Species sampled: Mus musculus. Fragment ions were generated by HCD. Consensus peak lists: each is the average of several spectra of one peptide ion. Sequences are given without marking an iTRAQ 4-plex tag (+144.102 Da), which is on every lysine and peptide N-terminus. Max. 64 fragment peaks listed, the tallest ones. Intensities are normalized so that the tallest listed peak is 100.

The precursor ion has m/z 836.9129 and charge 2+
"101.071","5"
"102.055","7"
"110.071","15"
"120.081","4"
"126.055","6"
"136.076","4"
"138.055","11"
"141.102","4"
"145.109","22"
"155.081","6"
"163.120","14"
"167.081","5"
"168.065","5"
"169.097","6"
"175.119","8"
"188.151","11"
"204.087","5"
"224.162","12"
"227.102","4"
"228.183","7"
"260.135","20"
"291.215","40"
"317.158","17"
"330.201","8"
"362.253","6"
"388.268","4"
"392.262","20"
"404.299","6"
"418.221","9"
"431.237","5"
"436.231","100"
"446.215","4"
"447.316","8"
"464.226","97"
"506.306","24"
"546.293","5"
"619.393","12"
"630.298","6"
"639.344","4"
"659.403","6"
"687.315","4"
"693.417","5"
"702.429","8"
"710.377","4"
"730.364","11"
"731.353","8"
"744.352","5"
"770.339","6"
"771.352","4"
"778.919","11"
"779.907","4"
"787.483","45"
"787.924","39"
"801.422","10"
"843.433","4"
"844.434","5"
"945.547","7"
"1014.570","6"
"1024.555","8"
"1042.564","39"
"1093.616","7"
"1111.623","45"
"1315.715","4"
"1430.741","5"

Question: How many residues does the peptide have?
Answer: Residue count: 13.

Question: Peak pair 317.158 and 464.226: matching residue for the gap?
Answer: The gap amounts to 147.068; the matching residue is phenylalanine (F) at residue mass 147.068.

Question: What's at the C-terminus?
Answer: Lysine [K].

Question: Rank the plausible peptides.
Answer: DGFPS(+79.97)GTPALNTK
How sure: fairly confident, 90%
Also possible: DGFPSGT(+79.97)PALNTK (doubtful, 5%)
Too few site-determining ions to place the modification firmly.

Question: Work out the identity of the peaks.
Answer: [(120.081, "imm F"), (141.102, "internal PA-CO"), (145.109, "cleaved tag"), (169.097, "internal PA"), (260.135, "b1"), (291.215, "y1"), (317.158, "b2"), (392.262, "y2"), (436.231, "a3"), (446.215, "b3-H2O"), (464.226, "b3"), (506.306, "y3"), (619.393, "y4"), (630.298, "b5-H3PO4"), (687.315, "b6-H3PO4"), (787.483, "y6"), (787.924, "precursor-H3PO4(2+)"), (945.547, "y8"), (1014.570, "y9-H3PO4"), (1111.623, "y10-H3PO4"), (1315.715, "y12-H3PO4")]

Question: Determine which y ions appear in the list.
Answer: y1, y2, y3, y4, y6 and y8.